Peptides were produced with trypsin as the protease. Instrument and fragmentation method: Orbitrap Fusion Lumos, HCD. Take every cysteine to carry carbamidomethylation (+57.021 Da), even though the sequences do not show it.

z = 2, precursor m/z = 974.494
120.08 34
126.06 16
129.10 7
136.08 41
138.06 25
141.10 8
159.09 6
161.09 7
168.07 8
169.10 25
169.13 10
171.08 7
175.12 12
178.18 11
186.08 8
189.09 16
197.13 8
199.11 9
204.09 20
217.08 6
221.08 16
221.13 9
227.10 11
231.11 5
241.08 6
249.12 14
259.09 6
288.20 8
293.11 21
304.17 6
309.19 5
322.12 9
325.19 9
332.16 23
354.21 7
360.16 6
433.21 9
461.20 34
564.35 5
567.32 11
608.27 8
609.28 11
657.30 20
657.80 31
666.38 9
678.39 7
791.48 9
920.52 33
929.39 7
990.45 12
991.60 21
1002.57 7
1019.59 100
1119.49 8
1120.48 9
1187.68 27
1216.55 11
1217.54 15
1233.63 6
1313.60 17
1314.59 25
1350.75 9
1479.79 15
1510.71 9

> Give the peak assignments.
1019.59 [b10], 136.08 [Imm-Y], 120.08 [Imm-F], 461.20 [int PAYE], 920.52 [b9], 1187.68 [b12], 169.10 [b2-NH3], 332.16 [int PAY], 991.60 [a10], 221.08 [y2], 1479.79 [b14], 567.32 [int PLNLE], 666.38 [int PLNLEV], 322.12 [y3], 791.48 [b8], 1350.75 [b13], 325.19 [int PLN], 608.27 [int PAYEF], 929.39 [y8], 1002.57 [b10-NH3], 354.21 [b4], 678.39 [b7], 564.35 [b6]

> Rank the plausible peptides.
KGPAPLNLEVPAYEFTSD
P(correct): 99%

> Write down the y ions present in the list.
y2, y3 and y8.

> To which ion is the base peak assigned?
The peak at m/z 1019.59 is the ion b10, which here means the first 10 residues (KGPAPLNLEV), charge 1+.

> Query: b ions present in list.
b4, b6, b7, b8, b9, b10, b12, b13 and b14.

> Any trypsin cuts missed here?
Cleavage did not occur after K1; the total is 1.